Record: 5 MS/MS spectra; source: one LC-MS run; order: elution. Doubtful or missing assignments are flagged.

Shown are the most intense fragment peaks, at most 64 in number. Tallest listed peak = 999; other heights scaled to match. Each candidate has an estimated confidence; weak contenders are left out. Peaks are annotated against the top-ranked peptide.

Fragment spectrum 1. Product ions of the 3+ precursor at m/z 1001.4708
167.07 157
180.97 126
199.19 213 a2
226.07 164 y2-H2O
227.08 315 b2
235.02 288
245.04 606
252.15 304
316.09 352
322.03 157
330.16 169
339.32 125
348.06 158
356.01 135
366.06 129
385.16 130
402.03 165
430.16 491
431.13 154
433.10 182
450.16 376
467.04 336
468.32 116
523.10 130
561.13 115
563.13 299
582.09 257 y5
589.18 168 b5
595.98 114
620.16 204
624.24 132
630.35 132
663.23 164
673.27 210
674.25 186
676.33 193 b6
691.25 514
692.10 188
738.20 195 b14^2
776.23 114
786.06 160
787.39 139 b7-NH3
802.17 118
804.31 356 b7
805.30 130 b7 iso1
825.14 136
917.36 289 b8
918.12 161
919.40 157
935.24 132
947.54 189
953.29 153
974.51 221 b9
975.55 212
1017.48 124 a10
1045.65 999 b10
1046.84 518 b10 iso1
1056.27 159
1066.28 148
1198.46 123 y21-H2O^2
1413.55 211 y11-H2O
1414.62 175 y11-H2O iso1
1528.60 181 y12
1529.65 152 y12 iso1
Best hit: ILQPHSQIGAPM(ox)ANPSYLC(cam)YYHNSQP, probability 0.90
Share of listed intensity explained: 37%
Bond coverage: 9 of 25
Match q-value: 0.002
Species: Arabidopsis thaliana

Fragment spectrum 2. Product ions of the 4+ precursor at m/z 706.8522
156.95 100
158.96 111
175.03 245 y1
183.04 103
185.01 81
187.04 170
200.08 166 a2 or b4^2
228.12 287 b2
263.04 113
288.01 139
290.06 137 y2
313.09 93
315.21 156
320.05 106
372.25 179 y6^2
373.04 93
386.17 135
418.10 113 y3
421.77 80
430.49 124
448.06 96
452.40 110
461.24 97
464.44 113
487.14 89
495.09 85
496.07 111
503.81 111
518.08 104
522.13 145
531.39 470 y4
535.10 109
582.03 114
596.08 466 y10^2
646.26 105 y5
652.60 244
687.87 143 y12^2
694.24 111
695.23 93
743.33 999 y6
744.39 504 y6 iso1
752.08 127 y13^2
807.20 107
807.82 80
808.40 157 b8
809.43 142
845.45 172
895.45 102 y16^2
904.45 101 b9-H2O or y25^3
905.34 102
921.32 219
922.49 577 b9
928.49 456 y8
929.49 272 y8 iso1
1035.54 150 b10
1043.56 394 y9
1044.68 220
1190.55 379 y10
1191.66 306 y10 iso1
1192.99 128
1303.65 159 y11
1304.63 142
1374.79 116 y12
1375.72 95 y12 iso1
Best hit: LNIGHSN(deam)ANITGEQALFDGQPDLKDR, probability 0.65 / LNIGHSNAN(deam)ITGEQALFDGQPDLKDR, probability 0.20 / LN(deam)IGHSNANITGEQALFDGQPDLKDR, probability 0.05
The peaks do not settle the modification site.

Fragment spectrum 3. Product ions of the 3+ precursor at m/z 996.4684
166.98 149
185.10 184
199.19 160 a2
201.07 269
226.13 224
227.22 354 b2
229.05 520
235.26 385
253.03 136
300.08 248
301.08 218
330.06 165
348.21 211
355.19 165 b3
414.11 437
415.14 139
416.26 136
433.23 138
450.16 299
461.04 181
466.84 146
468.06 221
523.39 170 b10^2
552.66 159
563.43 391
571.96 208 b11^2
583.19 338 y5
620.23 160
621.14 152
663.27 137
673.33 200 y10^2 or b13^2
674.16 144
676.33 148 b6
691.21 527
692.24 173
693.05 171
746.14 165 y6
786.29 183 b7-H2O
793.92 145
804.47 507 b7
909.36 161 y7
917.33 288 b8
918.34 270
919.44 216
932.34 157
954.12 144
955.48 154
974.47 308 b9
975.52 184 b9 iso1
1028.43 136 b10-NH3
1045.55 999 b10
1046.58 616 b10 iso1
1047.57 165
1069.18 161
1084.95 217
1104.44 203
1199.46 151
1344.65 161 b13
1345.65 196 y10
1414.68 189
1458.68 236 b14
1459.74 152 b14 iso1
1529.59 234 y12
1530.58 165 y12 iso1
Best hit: ILQPHSQIGAPMANPSYLC(cam)YYHN(deam)SQP, probability 0.85 / ILQPHSQIGAPMANPSYLC(cam)YYHNSQ(deam)P, probability 0.10
The peaks do not settle the modification site.
Share of listed intensity explained: 43%
Bond coverage: 14 of 25
Species: Arabidopsis thaliana

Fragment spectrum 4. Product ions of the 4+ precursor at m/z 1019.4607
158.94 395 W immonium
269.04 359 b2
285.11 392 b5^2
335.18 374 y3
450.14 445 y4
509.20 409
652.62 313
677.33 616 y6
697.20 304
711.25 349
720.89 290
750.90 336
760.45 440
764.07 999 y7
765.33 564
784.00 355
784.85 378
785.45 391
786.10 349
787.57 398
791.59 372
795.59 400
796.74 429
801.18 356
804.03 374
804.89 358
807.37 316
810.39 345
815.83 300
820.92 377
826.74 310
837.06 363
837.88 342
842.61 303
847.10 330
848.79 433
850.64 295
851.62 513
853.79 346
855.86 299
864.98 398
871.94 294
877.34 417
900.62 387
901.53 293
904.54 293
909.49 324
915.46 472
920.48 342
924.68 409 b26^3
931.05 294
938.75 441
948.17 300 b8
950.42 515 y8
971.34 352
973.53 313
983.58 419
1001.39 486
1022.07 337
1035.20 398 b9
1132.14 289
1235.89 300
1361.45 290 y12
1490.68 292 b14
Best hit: HMNADTDYSIAEAAFNKGETAM(ox)TIN(deam)GPWAWSNIDTSK, probability 0.65 / HMNADTDYSIAEAAFN(deam)KGETAM(ox)TINGPWAWSNIDTSK, probability 0.10 / HMNADTDYSIAEAAFNKGETAM(ox)TINGPWAWSNIDTSK selected as M+1, probability 0.10
Species: Escherichia coli

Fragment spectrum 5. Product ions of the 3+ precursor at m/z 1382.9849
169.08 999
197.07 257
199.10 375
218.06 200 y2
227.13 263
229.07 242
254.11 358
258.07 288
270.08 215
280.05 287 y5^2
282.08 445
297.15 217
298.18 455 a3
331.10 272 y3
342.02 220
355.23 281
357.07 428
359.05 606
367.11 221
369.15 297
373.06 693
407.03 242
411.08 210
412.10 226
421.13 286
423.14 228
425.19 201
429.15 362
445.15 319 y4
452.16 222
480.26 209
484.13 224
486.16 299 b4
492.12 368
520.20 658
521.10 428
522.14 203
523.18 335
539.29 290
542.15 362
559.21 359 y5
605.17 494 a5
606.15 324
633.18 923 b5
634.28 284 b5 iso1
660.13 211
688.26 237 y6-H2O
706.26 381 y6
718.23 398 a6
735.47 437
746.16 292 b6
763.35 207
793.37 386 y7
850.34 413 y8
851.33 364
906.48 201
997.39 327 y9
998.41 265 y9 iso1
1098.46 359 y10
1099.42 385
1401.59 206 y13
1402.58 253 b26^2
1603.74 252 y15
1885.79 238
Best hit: LPDC(cam)FLC(cam)YTPSPEAGPVC(cam)PTPALSN(deam)GFVTFGSFNNLAK, probability 0.85 / LPDC(cam)FLC(cam)YTPSPEAGPVC(cam)PTPALSNGFVTFGSFNNLAK selected as M+1, probability 0.05
Deamidation and a 13C precursor both add about 1 Da.
Share of listed intensity explained: 36%
Bond coverage: 15 of 37

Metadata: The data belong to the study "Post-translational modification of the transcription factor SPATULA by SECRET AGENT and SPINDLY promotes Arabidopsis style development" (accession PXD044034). Material from Arabidopsis thaliana was analysed. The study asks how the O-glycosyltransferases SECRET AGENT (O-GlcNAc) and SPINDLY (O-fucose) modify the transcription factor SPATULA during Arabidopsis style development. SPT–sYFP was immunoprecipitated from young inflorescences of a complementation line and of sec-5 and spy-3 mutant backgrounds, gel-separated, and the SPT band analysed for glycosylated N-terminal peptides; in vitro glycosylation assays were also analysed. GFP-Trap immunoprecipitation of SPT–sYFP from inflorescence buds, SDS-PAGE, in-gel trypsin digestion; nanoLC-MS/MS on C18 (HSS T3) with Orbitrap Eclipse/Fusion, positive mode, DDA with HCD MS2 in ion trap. Experimental condition: material: inflorescence. The digestion used trypsin. Precursor fragmentation: HCD. Expect fragment mass errors of up to 0.5 m/z.